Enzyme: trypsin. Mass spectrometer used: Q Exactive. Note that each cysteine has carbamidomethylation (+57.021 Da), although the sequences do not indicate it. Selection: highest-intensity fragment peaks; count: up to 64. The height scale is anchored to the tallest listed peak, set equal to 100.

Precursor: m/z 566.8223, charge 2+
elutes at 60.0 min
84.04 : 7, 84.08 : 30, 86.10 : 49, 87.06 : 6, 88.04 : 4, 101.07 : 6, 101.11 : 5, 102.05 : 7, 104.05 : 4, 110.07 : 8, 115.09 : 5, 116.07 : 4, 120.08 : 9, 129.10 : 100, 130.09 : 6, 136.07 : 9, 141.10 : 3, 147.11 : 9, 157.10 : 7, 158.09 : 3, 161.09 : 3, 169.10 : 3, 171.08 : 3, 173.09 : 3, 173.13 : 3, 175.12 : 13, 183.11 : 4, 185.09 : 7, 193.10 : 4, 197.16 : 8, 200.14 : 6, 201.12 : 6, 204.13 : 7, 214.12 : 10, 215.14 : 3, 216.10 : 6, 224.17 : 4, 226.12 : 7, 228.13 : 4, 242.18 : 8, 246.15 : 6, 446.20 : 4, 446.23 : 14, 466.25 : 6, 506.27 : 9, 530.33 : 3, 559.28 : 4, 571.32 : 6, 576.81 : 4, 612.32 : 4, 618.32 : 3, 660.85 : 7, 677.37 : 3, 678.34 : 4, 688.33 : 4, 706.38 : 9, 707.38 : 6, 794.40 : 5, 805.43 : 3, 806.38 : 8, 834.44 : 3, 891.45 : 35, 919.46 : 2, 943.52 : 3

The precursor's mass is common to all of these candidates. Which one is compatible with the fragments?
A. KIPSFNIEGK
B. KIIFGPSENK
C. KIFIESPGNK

Final answer: A, KIPSFNIEGK.

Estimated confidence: 95%
Peak assignments:
84.04	imm. E-H2O
84.08	imm. K-NH3
86.10	imm. L/I
87.06	imm. N
101.11	a1
102.05	imm. E
120.08	imm. F
129.10	y1-H2O
130.09	y1-NH3
147.11	y1
204.13	y2
224.17	b2-H2O
242.18	b2
446.20	int. PSFN
446.23	y8(2+)
559.28	int. PSFNI
688.33	int. PSFNIE
794.40	y7
891.45	y8